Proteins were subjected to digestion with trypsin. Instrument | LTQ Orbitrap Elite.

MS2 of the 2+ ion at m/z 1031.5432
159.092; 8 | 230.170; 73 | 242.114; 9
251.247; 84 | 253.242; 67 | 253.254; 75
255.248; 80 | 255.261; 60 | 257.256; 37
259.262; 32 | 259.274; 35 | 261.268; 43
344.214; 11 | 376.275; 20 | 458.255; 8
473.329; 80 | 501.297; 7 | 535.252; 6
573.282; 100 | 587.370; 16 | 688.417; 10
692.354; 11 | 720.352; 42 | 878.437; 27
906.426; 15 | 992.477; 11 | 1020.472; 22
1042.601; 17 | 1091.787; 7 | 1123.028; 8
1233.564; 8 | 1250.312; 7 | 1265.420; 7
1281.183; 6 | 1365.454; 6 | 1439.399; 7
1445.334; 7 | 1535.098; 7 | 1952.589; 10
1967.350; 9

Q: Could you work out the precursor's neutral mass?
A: The m/z less the proton mass (1.00728), all multiplied by 2, is 2061.072 Da.

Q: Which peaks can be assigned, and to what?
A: {"376.275": "y1", "473.329": "y2", "587.370": "y3", "688.417": "y4", "1042.601": "y8", "344.214": "b1", "458.255": "b2", "573.282": "b3", "720.352": "b4", "906.426": "b5", "1020.472": "b6", "692.354": "a4", "878.437": "a5", "992.477": "a6", "242.114": "internal PGS", "159.092": "imm W", "230.170": "intact tag"}

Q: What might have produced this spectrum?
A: [+229.1629]-NNDFWNPGSLTNPK[+229.1629]
Probability correct: 99%

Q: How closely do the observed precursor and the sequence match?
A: Expected m/z 1031.5415; deviation +1.6 ppm.